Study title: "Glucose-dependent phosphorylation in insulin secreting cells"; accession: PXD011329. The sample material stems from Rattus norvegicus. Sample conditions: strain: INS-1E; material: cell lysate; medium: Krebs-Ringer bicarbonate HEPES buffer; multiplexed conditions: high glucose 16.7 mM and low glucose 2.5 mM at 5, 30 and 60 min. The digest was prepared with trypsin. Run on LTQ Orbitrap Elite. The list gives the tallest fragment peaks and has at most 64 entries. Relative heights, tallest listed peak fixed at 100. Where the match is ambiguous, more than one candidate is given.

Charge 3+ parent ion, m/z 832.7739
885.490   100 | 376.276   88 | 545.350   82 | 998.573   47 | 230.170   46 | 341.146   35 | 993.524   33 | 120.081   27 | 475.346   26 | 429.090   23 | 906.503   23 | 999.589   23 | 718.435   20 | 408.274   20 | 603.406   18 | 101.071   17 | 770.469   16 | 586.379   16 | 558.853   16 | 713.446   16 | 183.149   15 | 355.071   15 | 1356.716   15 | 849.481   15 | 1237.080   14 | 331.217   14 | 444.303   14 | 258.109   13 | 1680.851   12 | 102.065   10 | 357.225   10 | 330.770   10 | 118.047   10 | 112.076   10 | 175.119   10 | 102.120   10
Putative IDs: {"(+229.16)-TLTPAGDLQETFSGMDQVK(+229.16)": 0.99}
Elemental formula: C103[13C]8H180N24[15N]2O36S; Error: +0.6 ppm; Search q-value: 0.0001; Protein match: Presequence protease, mitochondrial (Pitrm1, A0A0G2K6D5); Measured neutral mass: 2495.300 Da; Residues the ladder does not order: P4-A5, Q9-T11
Ions assigned:
885.490   100 b7 | 376.276   88 y1 | 545.350   82 b3 | 998.573   47 b8 | 230.170   46 tag ion | 341.146   35 internal PAGD | 993.524   33 y7 | 120.081   27 imm(F) | 475.346   26 y2 | 429.090   23 ? | 906.503   23 y6 | 999.589   23 ? | 718.435   20 y4 | 408.274   20 ? | 603.406   18 y3 | 101.071   17 imm(Q) | 770.469   16 b6 | 586.379   16 y3-NH3 | 558.853   16 ? | 713.446   16 b5 | 183.149   15 ? | 355.071   15 ? | 1356.716   15 b11 | 849.481   15 y5 | 1237.080   14 ? | 331.217   14 b1 | 444.303   14 b2 | 258.109   13 internal QE | 1680.851   12 ? | 102.065   10 ? | 357.225   10 ? | 330.770   10 ? | 118.047   10 ? | 112.076   10 ? | 175.119   10 ? | 102.120   10 ?